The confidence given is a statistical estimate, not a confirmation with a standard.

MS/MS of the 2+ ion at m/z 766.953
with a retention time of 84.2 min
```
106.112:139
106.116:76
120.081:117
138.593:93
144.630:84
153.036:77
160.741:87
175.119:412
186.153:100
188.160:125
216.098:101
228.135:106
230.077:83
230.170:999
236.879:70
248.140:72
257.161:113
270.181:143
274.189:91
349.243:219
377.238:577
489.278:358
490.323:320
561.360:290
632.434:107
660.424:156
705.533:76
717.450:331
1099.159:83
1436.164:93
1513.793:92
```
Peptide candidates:
1. (+229.16)-FLAVGLVDNTVR | very high
Modified residues: a TMT 6/10/11-plex tag on the N-terminus | Molecular formula: C67[13C]4H118N17[15N]O19 | Calculated monoisotopic mass: 1531.8925 Da | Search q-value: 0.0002 | Protein match: Splicing factor 3B subunit 3 (SF3B3, Q15393) | Position in protein: 604-615 | Protein's organism: Homo sapiens | Order taken from the database: L6-D8, N9-T10
Annotation: immonium F = 120.081 | y1 = 175.119 | int NT = 216.098 | int AVG = 228.135 | int DN = 230.077 | tag ion = 230.170 | y2-17 = 257.161 | int VGL = 270.181 | y2 = 274.189 | a1 = 349.243 | b1 = 377.238 | y4 = 489.278 | b2 = 490.323 | b3 = 561.360 | a4 = 632.434 | b4 = 660.424 | b5 = 717.450

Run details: Biological source: Homo sapiens. Sample conditions: strain: HEK293; material: cell lysate; treatment: anti-myc co-immunoprecipitation (PMP22 bait); extract: anti-myc immunoprecipitate; method: TMT 6-plex, MudPIT LC-MS/MS. The peptides come from proteins digested with trypsin. The experiment used HCD for fragmentation.